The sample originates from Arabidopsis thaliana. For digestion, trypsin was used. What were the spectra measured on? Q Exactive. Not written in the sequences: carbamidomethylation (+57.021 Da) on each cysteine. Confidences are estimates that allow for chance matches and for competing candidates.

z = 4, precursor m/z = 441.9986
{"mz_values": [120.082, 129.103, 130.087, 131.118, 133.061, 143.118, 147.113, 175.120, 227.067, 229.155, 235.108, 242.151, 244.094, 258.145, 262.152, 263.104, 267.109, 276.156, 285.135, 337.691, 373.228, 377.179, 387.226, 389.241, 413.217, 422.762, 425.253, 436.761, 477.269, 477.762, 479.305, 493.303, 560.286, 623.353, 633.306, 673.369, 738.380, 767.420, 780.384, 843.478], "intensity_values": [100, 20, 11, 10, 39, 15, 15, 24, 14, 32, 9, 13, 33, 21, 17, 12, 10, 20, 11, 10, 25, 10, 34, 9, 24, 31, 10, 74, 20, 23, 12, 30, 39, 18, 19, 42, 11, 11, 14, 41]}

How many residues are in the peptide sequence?
A total of 14 residues.

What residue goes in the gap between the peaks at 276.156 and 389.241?
Delta = 113.085; match: leucine or isoleucine (L/I) (residue mass 113.084).

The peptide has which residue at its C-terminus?
K (lysine).

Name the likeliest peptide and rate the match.
RRPYTVVLFDEIEK - firm

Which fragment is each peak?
[(120.082, "imm F"), (129.103, "y1-H2O"), (130.087, "y1-NH3"), (147.113, "y1"), (258.145, "y2-H2O"), (276.156, "y2"), (337.691, "b5 2+"), (387.226, "b6 2+"), (389.241, "y3"), (436.761, "b7 2+"), (493.303, "b8 2+"), (633.306, "y5"), (780.384, "y6")]

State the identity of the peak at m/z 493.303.
m/z 493.303 is labelled b8 2+, which refers to the first 8 residues (RRPYTVVL), charge 2+.

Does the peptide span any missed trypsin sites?
1: after R1.